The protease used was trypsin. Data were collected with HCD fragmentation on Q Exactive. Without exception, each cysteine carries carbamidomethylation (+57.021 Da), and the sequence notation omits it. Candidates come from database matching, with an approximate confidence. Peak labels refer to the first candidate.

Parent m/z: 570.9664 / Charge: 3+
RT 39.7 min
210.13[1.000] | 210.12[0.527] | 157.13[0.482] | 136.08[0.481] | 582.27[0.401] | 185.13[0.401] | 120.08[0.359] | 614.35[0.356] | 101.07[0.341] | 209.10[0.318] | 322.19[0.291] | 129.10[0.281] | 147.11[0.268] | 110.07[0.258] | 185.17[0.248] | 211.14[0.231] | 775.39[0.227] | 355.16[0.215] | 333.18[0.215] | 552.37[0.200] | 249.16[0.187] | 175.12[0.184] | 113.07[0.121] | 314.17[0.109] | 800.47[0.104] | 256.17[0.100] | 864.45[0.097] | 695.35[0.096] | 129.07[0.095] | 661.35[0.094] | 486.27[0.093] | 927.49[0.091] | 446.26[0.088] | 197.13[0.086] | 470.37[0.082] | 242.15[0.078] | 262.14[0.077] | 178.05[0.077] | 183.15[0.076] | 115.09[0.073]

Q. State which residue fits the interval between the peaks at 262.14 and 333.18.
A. The separation is 71.04, consistent with alanine (A) at residue mass 71.04.

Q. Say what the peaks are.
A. Imm-Q at 101.07, Imm-H at 110.07, y1-H2O at 129.10, y1 at 147.11, b2 at 209.10, y2 at 262.14, b3 at 322.19, y3 at 333.18, y4 at 446.26, b5 at 582.27, y7 at 661.35, b6 at 695.35, y8 at 775.39

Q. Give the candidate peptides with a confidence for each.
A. AHLMEIQLNGGTIADK
Estimated confidence: near certain, 99%